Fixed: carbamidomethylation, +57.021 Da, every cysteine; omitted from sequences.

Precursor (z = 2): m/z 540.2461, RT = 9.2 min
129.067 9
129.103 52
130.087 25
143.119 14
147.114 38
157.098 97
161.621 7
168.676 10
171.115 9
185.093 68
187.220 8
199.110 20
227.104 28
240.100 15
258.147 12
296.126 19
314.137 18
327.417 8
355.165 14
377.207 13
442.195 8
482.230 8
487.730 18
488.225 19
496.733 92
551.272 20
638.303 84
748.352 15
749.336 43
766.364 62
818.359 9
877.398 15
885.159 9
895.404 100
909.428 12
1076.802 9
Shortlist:
#1 SPEQSSSTEK (prob. 0.99)
Modifications: none | Chemical formula: C42H70N12O21 | Calculated mass: 1078.4778 Da | Matched intensity: 87% | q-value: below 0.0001 | Taxon: Trichoplusia ni | Order not fixed by the main ion series: T8-E9
Ions assigned:
  147.114 y1 +K
  377.207 y3 +TE
  551.272 y5 +SS
  638.303 y6 +S
  766.364 y7 +Q
  895.404 y8 +E
  496.733 y9++ +P
  185.093 b2 +SP
  314.137 b3 +E
  442.195 b4 +Q
  129.103 y1-H2O
  130.087 y1-NH3
  258.147 y2-H2O
  748.352 y7-H2O
  749.336 y7-NH3
  877.398 y8-H2O
  487.730 y9-H2O++
  488.225 y9-NH3++
  296.126 b3-H2O
  157.098 a2
  199.110 internal PE-CO
  227.104 internal PE
  355.165 internal PEQ

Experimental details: The biological material was derived from Trichoplusia ni. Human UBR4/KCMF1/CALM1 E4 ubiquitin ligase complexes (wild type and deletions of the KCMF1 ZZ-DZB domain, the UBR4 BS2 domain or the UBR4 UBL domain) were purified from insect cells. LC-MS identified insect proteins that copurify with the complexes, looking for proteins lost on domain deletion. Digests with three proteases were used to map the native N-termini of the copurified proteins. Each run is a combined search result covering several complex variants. Recorded for this sample: strain: High Five cells; material: purified recombinant human UBR4/KCMF1/CALM1 complex with copurified insect proteins; extract: HisTrap affinity and size-exclusion purification. Peptides were produced with trypsin as the protease. The spectra come from Orbitrap Exploris 480, and fragmentation was by HCD.